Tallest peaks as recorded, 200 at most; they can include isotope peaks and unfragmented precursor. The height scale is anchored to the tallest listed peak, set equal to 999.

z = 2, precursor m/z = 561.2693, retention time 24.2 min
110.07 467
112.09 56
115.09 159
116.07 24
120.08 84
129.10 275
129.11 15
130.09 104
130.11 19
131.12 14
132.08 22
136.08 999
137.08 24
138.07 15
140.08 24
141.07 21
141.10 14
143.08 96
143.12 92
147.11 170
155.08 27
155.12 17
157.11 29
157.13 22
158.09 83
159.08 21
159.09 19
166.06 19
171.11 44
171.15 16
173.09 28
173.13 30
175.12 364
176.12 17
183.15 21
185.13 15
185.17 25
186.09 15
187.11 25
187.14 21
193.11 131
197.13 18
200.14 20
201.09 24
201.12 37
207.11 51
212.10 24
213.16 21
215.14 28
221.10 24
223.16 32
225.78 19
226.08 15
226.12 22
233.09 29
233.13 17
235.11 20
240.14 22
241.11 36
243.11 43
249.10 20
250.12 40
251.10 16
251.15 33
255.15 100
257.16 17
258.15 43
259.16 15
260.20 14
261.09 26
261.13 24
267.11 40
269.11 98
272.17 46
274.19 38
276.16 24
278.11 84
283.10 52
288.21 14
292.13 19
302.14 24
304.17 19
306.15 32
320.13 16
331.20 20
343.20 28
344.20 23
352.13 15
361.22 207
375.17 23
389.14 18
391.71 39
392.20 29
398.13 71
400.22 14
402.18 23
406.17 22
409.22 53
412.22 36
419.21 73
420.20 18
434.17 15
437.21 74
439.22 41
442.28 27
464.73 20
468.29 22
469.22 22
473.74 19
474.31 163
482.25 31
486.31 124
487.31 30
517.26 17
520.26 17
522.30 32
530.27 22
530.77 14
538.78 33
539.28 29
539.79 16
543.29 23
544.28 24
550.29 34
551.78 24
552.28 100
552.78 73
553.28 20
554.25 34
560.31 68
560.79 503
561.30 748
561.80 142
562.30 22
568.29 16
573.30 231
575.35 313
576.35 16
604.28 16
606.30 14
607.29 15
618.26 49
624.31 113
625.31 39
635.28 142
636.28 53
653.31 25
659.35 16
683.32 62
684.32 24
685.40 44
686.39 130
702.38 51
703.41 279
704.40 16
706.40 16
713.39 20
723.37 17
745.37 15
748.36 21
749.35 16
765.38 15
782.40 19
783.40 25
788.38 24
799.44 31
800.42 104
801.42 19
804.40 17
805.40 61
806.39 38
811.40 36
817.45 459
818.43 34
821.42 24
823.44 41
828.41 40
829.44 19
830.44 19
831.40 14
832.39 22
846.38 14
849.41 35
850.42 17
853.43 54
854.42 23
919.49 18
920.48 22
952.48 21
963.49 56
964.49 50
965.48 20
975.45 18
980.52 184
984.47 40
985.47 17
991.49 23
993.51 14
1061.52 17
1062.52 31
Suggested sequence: HMSLVDYEK [very strong, 99%]
Modified residues: none | Molecular formula: C49H76N12O16S | Explained intensity: 22% | Backbone bonds with an ion: 7 of 8 | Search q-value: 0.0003 | Residues whose order the peaks leave open: S3-L4
Peak assignments:
H immonium	110.07
y1-H2O+	129.10
y1-NH3+	130.09
y1-H2O+ isotope	130.11
Y immonium	136.08
Y immonium isotope	137.08
y1+	147.11
b4++	235.11
a2+	241.11
y2-H2O+	258.15
b2+	269.11
y2+	276.16
y3+	439.22
b4+	469.22
y4+	554.25
b5+	568.29
y5+	653.31
b6+	683.32
b6+ isotope	684.32
b7+	846.38
y7+	853.43
y8+	984.47
y8+ isotope	985.47
Probably mixed in: GLEHIPDSVR (2+), giving b2+ 171.11, y1+ 175.12, y2+ 274.19, y3+ 361.22, b4+ 437.21, y5+ 573.30, y6+ 686.39, y7+ 823.44, b8+ 849.41, y8+ 952.48

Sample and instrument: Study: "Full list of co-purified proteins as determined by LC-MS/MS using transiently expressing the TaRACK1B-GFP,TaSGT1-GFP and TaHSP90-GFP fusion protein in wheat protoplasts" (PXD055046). The sample was sourced from Triticum aestivum. Digest: trypsin. Fragmentation method: HCD.